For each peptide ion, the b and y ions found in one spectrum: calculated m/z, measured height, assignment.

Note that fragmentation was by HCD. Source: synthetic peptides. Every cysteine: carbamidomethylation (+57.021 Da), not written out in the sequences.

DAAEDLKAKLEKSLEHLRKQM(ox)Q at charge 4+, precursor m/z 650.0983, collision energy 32
147.08; 75 "y1"
187.07; 67 "b2"
258.11; 25 "b3"
478.76; 14 "y7^2+"
502.18; 6 "b5"
528.29; 6 "b10^2+"
552.63; 8 "y13^3+"
599.82; 8 "y9^2+"
619.01; 6 "y15^3+"
643.34; 21 "y10^2+"
661.71; 22 "y16^3+"
699.41; 32 "y17^3+"
700.38; 19 "b13^2+"
706.37; 10 "y5"
707.39; 19 "y11^2+"
737.75; 41 "y18^3+"
771.91; 11 "y12^2+"
780.76; 59 "y19^3+"
804.44; 100 "y20^3+"
828.45; 25 "y13^2+"
892.50; 17 "y14^2+"
928.01; 16 "y15^2+"

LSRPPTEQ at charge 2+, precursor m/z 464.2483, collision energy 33
147.08; 68 "y1"
201.12; 15 "b2"
276.12; 4 "y2"
357.22; 57 "b3"
391.21; 12 "b7^2+"
454.28; 9 "b4"
474.22; 5 "y4"
571.27; 34 "y5"
652.38; 42 "b6"
727.37; 29 "y6"
781.42; 100 "b7"
814.41; 70 "y7"

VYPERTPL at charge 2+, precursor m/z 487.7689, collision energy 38
132.10; 4 "y1"
229.15; 11 "y2"
263.14; 4 "b2"
330.20; 2 "y3"
356.70; 30 "y6^2+"
486.30; 16 "y4"
615.35; 32 "y5"
712.40; 100 "y6"
875.46; 3 "y7"

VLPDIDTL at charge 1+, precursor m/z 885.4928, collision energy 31
213.16; 13 "b2"
233.15; 7 "y2"
348.18; 3 "y3"
425.24; 15 "b4"
461.26; 3 "y4"
538.32; 5 "b5"
576.29; 2 "y5"
673.34; 100 "y6"
754.40; 3 "b7"
786.42; 5 "y7"

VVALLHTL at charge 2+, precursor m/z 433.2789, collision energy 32
132.10; 36 "y1"
199.14; 78 "b2"
233.15; 15 "y2"
270.18; 12 "b3"
370.21; 100 "y3"
483.29; 27 "y4"
596.38; 10 "y5"
667.41; 79 "y6"
766.48; 18 "y7"

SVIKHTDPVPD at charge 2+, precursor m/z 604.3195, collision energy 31
187.11; 3 "b2"
231.10; 100 "y2"
391.21; 5 "b7^2+"
439.74; 6 "b8^2+"
489.27; 4 "b9^2+"
666.39; 3 "b6"
781.42; 15 "b7"
878.47; 3 "b8"
977.54; 35 "b9"
1021.53; 2 "y9"

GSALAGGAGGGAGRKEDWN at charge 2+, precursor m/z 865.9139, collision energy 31
216.10; 50 "b3"
329.18; 50 "b4"
400.22; 33 "b5"
666.31; 75 "y14^2+"
701.83; 33 "y15^2+"
706.85; 75 "b17^2+"
758.37; 50 "y16^2+"
793.89; 42 "y17^2+"
799.89; 50 "b18^2+"
1032.49; 33 "y9"
1089.51; 42 "y10"
1146.53; 75 "y11"
1217.57; 33 "y12"
1331.61; 100 "y14"
1402.65; 75 "y15"